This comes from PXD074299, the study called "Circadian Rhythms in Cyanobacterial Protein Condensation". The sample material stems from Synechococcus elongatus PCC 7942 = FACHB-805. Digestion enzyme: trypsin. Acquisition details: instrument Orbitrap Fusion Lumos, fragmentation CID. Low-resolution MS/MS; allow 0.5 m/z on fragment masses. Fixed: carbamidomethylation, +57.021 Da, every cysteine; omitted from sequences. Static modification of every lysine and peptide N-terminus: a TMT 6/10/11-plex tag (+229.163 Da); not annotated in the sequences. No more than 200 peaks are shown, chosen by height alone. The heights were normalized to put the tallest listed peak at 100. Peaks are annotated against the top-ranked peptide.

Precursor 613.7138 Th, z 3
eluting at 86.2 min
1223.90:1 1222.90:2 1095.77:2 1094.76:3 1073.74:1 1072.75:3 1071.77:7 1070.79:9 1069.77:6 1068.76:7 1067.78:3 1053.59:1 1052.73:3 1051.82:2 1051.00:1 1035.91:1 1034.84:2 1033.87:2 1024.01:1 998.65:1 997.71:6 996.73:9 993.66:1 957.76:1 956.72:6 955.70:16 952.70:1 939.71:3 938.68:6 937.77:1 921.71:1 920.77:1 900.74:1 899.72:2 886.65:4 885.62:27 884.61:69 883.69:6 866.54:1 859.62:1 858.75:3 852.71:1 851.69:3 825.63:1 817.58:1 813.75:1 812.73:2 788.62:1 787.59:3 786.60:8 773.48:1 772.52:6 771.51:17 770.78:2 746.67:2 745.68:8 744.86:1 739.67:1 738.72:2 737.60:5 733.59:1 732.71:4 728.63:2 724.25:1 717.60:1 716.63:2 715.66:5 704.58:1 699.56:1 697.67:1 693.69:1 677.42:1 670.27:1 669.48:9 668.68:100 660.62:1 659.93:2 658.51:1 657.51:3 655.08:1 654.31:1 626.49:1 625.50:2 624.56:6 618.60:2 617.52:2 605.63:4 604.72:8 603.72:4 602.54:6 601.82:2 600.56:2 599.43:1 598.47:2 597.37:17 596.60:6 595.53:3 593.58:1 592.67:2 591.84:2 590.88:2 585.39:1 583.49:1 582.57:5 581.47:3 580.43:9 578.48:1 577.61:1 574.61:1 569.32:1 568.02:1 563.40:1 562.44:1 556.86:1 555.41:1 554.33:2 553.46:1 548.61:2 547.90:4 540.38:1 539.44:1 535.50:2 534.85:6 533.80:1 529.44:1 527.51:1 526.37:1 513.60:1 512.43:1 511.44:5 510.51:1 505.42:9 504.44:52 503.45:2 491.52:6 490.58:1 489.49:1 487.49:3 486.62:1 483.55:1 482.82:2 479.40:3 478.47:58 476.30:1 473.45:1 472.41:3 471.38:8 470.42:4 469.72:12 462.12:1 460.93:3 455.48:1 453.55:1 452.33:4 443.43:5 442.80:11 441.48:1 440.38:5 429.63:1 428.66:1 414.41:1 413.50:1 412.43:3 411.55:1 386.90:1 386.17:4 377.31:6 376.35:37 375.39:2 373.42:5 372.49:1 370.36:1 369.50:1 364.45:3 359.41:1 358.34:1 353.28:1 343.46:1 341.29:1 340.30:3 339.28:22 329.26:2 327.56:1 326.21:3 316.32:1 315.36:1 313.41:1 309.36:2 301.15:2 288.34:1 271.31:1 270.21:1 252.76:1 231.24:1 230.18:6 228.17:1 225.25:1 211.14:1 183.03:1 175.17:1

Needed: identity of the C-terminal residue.
K (lysine).

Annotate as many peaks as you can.
- y1 +K, 376.35
- y2 +Q, 504.44
- y3 +L, 617.52
- y4 +Q, 745.68
- y5 +L, 858.75
- y6 +P, 955.70
- y6²⁺, 478.47
- y7 +L, 1068.76
- b3 +AAV, 471.38
- b4 +W, 657.51
- b5 +N, 771.51
- b6 +L, 884.61
- b6²⁺, 442.80
- b8 +PL, 1094.76
- b8²⁺, 547.90
- b10²⁺ +QL, 668.68
- a3, 443.43
- y1 M+1, 377.31
- b3 M+1, 472.41
- y2 M+1, 505.42
- b4 M+1, 658.51
- y4 M+1, 746.67
- b5 M+1, 772.52
- y5 M+1, 859.62
- b6 M+1, 885.62
- y6 M+1, 956.72
- y7 M+1, 1069.77
- b8 M+1, 1095.77

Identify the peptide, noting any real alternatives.
AAVWNLPLQLQK
Estimated confidence: firm

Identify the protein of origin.
Methylase involved in ubiquinone/menaquinone biosynthesis-like (Synpcc7942_0046, Q31S91), residues 211 to 222.

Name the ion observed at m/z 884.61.
The annotation at m/z 884.61 is b6, which stands for the first 6 residues (AAVWNL), charge 1+.

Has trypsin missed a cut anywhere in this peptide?
No, none.